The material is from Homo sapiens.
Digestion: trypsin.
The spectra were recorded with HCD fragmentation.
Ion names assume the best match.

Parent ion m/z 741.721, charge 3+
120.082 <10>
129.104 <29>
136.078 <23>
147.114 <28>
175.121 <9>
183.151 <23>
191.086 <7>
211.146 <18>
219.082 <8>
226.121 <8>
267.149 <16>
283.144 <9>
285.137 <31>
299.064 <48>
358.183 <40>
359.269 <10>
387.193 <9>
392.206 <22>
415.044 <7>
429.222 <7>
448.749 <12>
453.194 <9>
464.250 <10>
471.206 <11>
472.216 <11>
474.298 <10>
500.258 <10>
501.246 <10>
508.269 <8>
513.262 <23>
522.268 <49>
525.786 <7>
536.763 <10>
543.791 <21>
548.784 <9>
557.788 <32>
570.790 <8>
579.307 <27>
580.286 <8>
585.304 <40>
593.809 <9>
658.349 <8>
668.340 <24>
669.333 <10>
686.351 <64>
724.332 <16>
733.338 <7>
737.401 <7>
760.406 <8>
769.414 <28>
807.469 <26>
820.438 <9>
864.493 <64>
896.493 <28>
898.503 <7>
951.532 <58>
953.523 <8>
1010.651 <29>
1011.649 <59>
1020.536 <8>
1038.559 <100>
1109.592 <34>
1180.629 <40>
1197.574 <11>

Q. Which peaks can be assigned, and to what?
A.
129.10  y1-H2O
136.08  Y immonium
147.11  y1
183.15  internal PL-CO
191.09  internal M[Oxidation]A-CO
211.15  internal PL
219.08  internal M[Oxidation]A
283.14  b3-NH3
358.18  internal PLM[Oxidation]
359.27  y3
387.19  internal GDIT
392.21  b8 2+
429.22  internal PLM[Oxidation]A
448.75  b9 2+
472.22  b5
474.30  y4
500.26  internal PLM[Oxidation]AA
513.26  b10-H2O 2+
522.27  b10 2+
548.78  b11-H2O 2+
557.79  b11 2+
585.30  b6
668.34  b7-H2O
669.33  b7-NH3
686.35  b7
760.41  y15-H2O 2+
769.41  y15 2+
807.47  y7
864.49  y8
896.49  b9
951.53  y9
1020.54  y10-H2O
1038.56  y10
1109.59  y11
1180.63  y12

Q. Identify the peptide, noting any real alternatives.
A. GNKGDITPLM[Oxidation]AASSGGYLDIVK
P(correct): 0.99

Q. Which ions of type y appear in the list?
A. y1, y3, y4, y7, y8, y9, y10, y11, y12 and y15.